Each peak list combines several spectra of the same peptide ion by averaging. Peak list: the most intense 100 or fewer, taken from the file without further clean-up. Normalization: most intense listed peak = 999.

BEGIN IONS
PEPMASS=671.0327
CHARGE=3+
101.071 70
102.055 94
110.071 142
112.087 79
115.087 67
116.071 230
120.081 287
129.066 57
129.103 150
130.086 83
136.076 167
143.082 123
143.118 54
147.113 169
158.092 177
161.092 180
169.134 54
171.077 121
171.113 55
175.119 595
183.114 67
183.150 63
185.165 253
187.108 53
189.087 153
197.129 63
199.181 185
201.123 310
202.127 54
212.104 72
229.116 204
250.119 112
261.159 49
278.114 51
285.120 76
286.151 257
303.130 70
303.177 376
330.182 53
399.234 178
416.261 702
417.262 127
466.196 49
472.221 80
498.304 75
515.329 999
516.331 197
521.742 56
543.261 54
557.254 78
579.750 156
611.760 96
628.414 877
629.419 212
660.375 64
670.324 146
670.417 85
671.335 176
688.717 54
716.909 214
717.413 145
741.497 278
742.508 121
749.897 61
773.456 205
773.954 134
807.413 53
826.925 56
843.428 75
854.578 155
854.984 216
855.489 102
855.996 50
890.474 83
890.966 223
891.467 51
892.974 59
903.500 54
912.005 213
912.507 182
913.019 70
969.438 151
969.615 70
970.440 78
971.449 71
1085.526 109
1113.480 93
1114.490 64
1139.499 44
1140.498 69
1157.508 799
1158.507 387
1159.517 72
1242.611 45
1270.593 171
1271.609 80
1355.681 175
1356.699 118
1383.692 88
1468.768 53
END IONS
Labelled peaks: 515.329 y5 | 628.414 y6 | 1157.508 b10 | 416.261 y4 | 175.119 y1 | 1158.507 b10 isotope | 303.177 y3 | 201.123 int DL-CO | 741.497 y7 | 286.151 y3-NH3 | 854.984 y15++ | 716.909 y13++ | 912.005 y16++ | 629.419 y6 isotope | 773.456 y14++ | 229.116 int DL | 516.331 y5 isotope | 912.507 y16++ isotope | 161.092 a2 | 399.234 y4-NH3 | 158.092 y1-NH3 | 1270.593 b11 | 136.076 immonium Y | 854.578 y8 | 189.087 b2 | 717.413 y13++ isotope | 773.954 y14++ isotope | 417.262 y4 isotope | 171.077 b2-H2O | 742.508 y7 isotope | 250.119 int NY-CO | 855.489 y15++ isotope | 1271.609 b11 isotope | 112.087 immonium R-NH3 | 285.120 b3-H2O | 498.304 y5-NH3 | 1159.517 b10 2nd isotope | 913.019 y16++ 2nd isotope | 303.130 b3 | 969.615 y9 | 101.071 immonium Q | 129.066 int GA | 171.113 int LG | 143.118 int LG-CO | 202.127 int DL-CO isotope | 903.500 y16-NH3++ | 278.114 int NY | 855.996 y15++ 2nd isotope | 466.196 b4 | 1242.611 a11 | 1139.499 b10-H2O
Putative IDs:
* STNYILQEADLLIVLGAR + a sodium ion in place of a proton (+21.982 Da) (site open) - 99%
Protein match: Acetolactate synthase isozyme 1 large subunit (ilvB, P08142)

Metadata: Derived from Escherichia coli. MS2 fragmentation method: HCD.